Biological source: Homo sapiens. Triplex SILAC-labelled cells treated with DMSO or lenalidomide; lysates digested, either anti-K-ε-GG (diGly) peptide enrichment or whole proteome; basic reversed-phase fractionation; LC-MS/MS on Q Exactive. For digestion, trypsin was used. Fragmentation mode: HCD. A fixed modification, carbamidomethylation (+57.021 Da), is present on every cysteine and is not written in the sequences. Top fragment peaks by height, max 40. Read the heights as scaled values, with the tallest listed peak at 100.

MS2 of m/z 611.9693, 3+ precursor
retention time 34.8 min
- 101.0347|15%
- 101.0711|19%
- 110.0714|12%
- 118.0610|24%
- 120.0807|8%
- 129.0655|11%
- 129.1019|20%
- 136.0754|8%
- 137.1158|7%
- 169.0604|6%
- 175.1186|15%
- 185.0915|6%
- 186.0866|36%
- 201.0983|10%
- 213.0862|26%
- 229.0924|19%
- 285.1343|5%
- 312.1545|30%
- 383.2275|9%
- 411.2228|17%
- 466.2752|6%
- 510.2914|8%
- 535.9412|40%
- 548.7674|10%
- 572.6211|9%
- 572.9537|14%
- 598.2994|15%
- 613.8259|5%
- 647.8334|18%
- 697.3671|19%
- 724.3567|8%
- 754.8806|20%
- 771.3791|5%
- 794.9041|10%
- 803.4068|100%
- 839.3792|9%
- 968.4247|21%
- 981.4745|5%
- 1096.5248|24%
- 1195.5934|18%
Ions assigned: 101.0347 b1, 101.0711 Imm-Q, 136.0754 Imm-Y, 175.1186 y1, 185.0915 int PD-CO, 201.0983 a2, 213.0862 int PD, 229.0924 b2, 312.1545 int PDV, 411.2228 int PDVV, 466.2752 y3, 510.2914 int PDVVV, 535.9412 y13^3, 548.7674 y8^2, 598.2994 y9^2, 647.8334 y10^2, 697.3671 y11^2, 724.3567 y5, 754.8806 y12^2, 803.4068 y13^2, 839.3792 y6, 968.4247 y7, 1096.5248 y8, 1195.5934 y9
Match: [Carbamyl]-GQPDVVVKEDEEYKR
P(correct): 99%
Modified residues: carbamylation on the N-terminus | Molecular formula: C78H124N22O29 | Monoisotopic mass: 1832.8905 Da | Error: -2.4 ppm | Backbone bonds with an ion: 12 of 14 | Source protein: Acetyl-CoA acetyltransferase, mitochondrial (ACAT1, P24752) | Species: Homo sapiens